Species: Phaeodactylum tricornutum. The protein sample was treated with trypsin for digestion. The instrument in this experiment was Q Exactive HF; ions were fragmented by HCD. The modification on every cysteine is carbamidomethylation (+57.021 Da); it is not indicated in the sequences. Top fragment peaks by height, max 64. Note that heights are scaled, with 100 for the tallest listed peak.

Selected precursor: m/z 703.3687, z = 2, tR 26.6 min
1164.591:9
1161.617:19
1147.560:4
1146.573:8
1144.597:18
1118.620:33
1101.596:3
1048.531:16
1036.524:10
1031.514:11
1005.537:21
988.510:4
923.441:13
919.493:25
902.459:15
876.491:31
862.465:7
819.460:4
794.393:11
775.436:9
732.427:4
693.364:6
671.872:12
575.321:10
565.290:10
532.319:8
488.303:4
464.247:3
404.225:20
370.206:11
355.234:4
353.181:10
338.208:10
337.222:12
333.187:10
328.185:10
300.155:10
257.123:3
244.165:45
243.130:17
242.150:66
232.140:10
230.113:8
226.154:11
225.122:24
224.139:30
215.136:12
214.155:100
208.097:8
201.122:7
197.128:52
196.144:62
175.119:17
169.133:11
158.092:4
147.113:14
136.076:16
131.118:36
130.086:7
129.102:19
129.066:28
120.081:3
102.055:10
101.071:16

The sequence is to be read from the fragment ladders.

At charge 2+, a precursor m/z of 703.3687 gives a neutral mass of 1404.723 Da.

Beginning at water plus a proton (19.018), read the y ions from the C-terminus:
y1 147.113: +128.095 = K
y2 244.165: +97.052 = P
y4 464.247: +220.082 = possibly G + Y
y5 565.290: +101.043 = T
y6 693.364: +128.074 = Q
y7 794.393: +101.029 = T
y8 923.441: +129.048 = E
y9 1036.524: +113.083 = L/I
y10 1164.591: +128.067 = Q
How far from the last y ion to MH+? 241.14 = possibly L/I + Q

b-ion series, N-terminus onward, starting at 1.007 (a proton):
b2 242.150: +241.143 = possibly L/I + Q
b3 370.206: +128.056 = Q

What the steps support is [gap 241.143]QLETQT[gap 220.082]PK; they leave the rest open. Each L may be isoleucine.

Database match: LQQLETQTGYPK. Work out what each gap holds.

- LQ: calculated 241.143, observed 241.143
- GY: calculated 220.085, observed 220.082
The whole peptide comes to 1404.725 Da, against 1404.723 measured.

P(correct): 0.99
Marked peaks:
101.071: imm Q
102.055: imm E
129.102: y1-18
130.086: y1-17
136.076: imm Y
147.113: y1
214.155: a2
224.139: b2-18
225.122: b2-17
226.154: y2-18
242.150: b2
244.165: y2
353.181: b3-17
370.206: b3
464.247: y4
565.290: y5
693.364: y6
794.393: y7
923.441: y8
1036.524: y9
1146.573: y10-18
1147.560: y10-17
1164.591: y10